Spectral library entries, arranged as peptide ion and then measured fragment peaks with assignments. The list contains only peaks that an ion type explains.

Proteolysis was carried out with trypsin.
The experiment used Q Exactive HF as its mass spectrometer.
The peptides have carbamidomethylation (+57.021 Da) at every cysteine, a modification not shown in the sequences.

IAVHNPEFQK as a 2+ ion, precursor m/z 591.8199
Masse 84.045 Int. 22 (imm. E-H2O)
Masse 84.081 Int. 42 (imm. K-NH3)
Masse 86.097 Int. 87 (imm. L/I)
Masse 101.071 Int. 32 (imm. Q)
Masse 102.055 Int. 6 (imm. E)
Masse 110.072 Int. 100 (imm. H)
Masse 120.081 Int. 43 (imm. F)
Masse 129.103 Int. 70 (y1-H2O)
Masse 130.087 Int. 34 (y1-NH3)
Masse 147.113 Int. 51 (y1)
Masse 157.134 Int. 34 (a2)
Masse 185.129 Int. 81 (b2)
Masse 209.140 Int. 11 (internal VH-CO)
Masse 212.104 Int. 9 (internal NP)
Masse 227.103 Int. 8 (internal PE)
Masse 237.135 Int. 26 (internal VH)
Masse 252.109 Int. 52 (internal HN)
Masse 257.162 Int. 14 (y2-H2O)
Masse 258.145 Int. 27 (y2-NH3)
Masse 275.173 Int. 11 (y2)
Masse 276.134 Int. 11 (internal FQ)
Masse 284.197 Int. 5 (b3)
Masse 308.172 Int. 9 (internal AVH)
Masse 341.147 Int. 7 (internal NPE)
Masse 351.177 Int. 16 (internal VHN)
Masse 374.171 Int. 9 (internal PEF)
Masse 381.201 Int. 6 (b7²⁺)
Masse 393.261 Int. 14 (a4)
Masse 421.258 Int. 16 (b4)
Masse 450.223 Int. 58 (y7²⁺)
Masse 478.206 Int. 9 (internal HNPE)
Masse 488.214 Int. 6 (internal NPEF)
Masse 499.757 Int. 11 (y8²⁺)
Masse 502.227 Int. 9 (internal PEFQ)
Masse 518.273 Int. 4 (b5-NH3)
Masse 535.296 Int. 37 (b5)
Masse 551.283 Int. 6 (y4)
Masse 583.306 Int. 5 (prec-NH3²⁺)
Masse 631.311 Int. 7 (y5-NH3)
Masse 648.336 Int. 74 (y5)
Masse 745.349 Int. 10 (y6-NH3)
Masse 761.396 Int. 19 (b7)
Masse 762.382 Int. 46 (y6)
Masse 899.437 Int. 24 (y7)
Masse 908.466 Int. 7 (b8)
Masse 998.507 Int. 8 (y8)
Confidence: almost certain, 99%

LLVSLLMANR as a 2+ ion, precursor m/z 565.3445
Masse 86.097 Int. 100 (imm. L/I)
Masse 104.053 Int. 2 (imm. M)
Masse 112.087 Int. 2 (imm. R-NH3)
Masse 158.093 Int. 2 (y1-NH3)
Masse 159.113 Int. 2 (internal VS-CO)
Masse 169.097 Int. 3 (internal VS-H2O)
Masse 173.129 Int. 2 (internal SL-CO)
Masse 175.119 Int. 10 (y1)
Masse 185.165 Int. 6 (internal LV-CO)
Masse 187.108 Int. 5 (internal VS)
Masse 199.181 Int. 58 (a2)
Masse 201.124 Int. 5 (internal SL)
Masse 213.160 Int. 3 (internal LV)
Masse 227.176 Int. 49 (b2)
Masse 272.135 Int. 2 (y2-NH3)
Masse 282.181 Int. 7 (internal LVS-H2O)
Masse 289.163 Int. 2 (y2)
Masse 296.197 Int. 3 (internal SLL-H2O)
Masse 300.192 Int. 3 (internal LVS)
Masse 314.208 Int. 5 (internal SLL)
Masse 326.245 Int. 2 (b3)
Masse 343.171 Int. 2 (y3-NH3)
Masse 360.199 Int. 7 (y3)
Masse 395.266 Int. 3 (b4-H2O)
Masse 413.277 Int. 2 (b4)
Masse 474.215 Int. 2 (y4-NH3)
Masse 491.241 Int. 16 (y4)
Masse 604.325 Int. 22 (y5)
Masse 717.409 Int. 11 (y6)
Masse 786.426 Int. 2 (y7-H2O)
Masse 804.441 Int. 39 (y7)
Masse 886.489 Int. 1 (y8-NH3)
Masse 903.510 Int. 36 (y8)
Masse 1016.597 Int. 4 (y9)
Confidence: almost certain, 99%